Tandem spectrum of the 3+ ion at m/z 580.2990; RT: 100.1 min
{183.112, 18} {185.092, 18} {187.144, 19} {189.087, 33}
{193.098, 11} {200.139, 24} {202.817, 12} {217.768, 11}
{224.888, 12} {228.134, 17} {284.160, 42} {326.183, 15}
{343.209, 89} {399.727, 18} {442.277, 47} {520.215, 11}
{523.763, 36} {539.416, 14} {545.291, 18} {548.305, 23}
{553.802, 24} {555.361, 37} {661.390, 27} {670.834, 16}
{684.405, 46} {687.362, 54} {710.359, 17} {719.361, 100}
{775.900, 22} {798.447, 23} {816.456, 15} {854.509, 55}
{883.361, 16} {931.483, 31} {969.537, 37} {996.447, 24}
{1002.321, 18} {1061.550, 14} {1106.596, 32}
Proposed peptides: {"STLPSM[Oxidation]HDGLEIVPAR": 0.99}
Elemental formula: C74H123N21O25S
Protein match: Glucokinase, putative (CT2007, Q8KAZ1)
Location: 296-311
Observed mass: 1737.875 Da
What each peak is:
- 343.209: y3
- 442.277: y4
- 555.361: y5
- 684.405: y6
- 854.509: y8
- 969.537: y9
- 1106.596: y10
- 553.802: y10²⁺
- 670.834: y12²⁺
- 719.361: y13²⁺
- 775.900: y14²⁺
- 189.087: b2
- 326.183: y3-NH3
- 545.291: y10-NH3²⁺
- 687.362: y13-CH4SO²⁺
- 710.359: y13-H2O²⁺
- 284.160: b3-H2O
- 185.092: internal PS

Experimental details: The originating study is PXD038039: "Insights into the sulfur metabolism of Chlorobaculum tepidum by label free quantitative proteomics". Taxon: Chlorobaculum tepidum TLS. Digestion was done with trypsin. Fragmentation was done with HCD.